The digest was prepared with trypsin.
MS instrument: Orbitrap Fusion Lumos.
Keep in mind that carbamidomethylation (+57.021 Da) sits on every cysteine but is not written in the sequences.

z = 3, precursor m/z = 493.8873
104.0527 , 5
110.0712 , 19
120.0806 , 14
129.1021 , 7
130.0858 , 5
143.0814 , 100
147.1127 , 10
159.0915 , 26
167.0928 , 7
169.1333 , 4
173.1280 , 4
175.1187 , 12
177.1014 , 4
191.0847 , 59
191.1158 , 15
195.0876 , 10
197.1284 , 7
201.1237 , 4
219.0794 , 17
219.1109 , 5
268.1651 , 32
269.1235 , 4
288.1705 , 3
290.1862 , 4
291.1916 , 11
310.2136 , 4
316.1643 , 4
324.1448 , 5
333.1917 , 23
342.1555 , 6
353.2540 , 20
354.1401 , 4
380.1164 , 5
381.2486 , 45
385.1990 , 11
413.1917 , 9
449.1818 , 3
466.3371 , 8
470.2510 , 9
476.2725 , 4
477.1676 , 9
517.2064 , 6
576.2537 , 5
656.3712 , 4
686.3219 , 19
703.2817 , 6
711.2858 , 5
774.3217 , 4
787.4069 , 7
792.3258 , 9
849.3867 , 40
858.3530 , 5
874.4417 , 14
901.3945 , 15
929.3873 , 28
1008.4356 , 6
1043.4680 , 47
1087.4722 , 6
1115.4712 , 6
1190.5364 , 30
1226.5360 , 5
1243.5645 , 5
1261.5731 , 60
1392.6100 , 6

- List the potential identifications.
  SMAFGHYSEHWK
ID confidence: secure, 99%
Other contenders: none in contention

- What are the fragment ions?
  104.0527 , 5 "Imm-M"
110.0712 , 19 "Imm-H"
120.0806 , 14 "Imm-F"
129.1021 , 7 "y1-18"
130.0858 , 5 "y1-17"
143.0814 , 100 "n/a"
147.1127 , 10 "y1"
159.0915 , 26 "Imm-W"
167.0928 , 7 "internal-GH-28"
169.1333 , 4 "n/a"
173.1280 , 4 "n/a"
175.1187 , 12 "n/a"
177.1014 , 4 "n/a"
191.0847 , 59 "a2"
191.1158 , 15 "internal-AF-28"
195.0876 , 10 "internal-GH"
197.1284 , 7 "n/a"
201.1237 , 4 "n/a"
219.0794 , 17 "b2"
219.1109 , 5 "internal-AF"
268.1651 , 32 "n/a"
269.1235 , 4 "n/a"
288.1705 , 3 "n/a"
290.1862 , 4 "n/a"
291.1916 , 11 "n/a"
310.2136 , 4 "n/a"
316.1643 , 4 "y2-17"
324.1448 , 5 "internal-HW"
333.1917 , 23 "y2"
342.1555 , 6 "internal-FGH"
353.2540 , 20 "n/a"
354.1401 , 4 "internal-SEH"
380.1164 , 5 "n/a"
381.2486 , 45 "n/a"
385.1990 , 11 "n/a"
413.1917 , 9 "internal-AFGH"
449.1818 , 3 "n/a"
466.3371 , 8 "n/a"
470.2510 , 9 "y3"
476.2725 , 4 "n/a"
477.1676 , 9 "n/a"
517.2064 , 6 "internal-HYSE"
576.2537 , 5 "n/a"
656.3712 , 4 "n/a"
686.3219 , 19 "y5"
703.2817 , 6 "n/a"
711.2858 , 5 "n/a"
774.3217 , 4 "n/a"
787.4069 , 7 "n/a"
792.3258 , 9 "n/a"
849.3867 , 40 "y6"
858.3530 , 5 "n/a"
874.4417 , 14 "n/a"
901.3945 , 15 "n/a"
929.3873 , 28 "n/a"
1008.4356 , 6 "n/a"
1043.4680 , 47 "y8"
1087.4722 , 6 "n/a"
1115.4712 , 6 "n/a"
1190.5364 , 30 "y9"
1226.5360 , 5 "n/a"
1243.5645 , 5 "y10-18"
1261.5731 , 60 "y10"
1392.6100 , 6 "y11"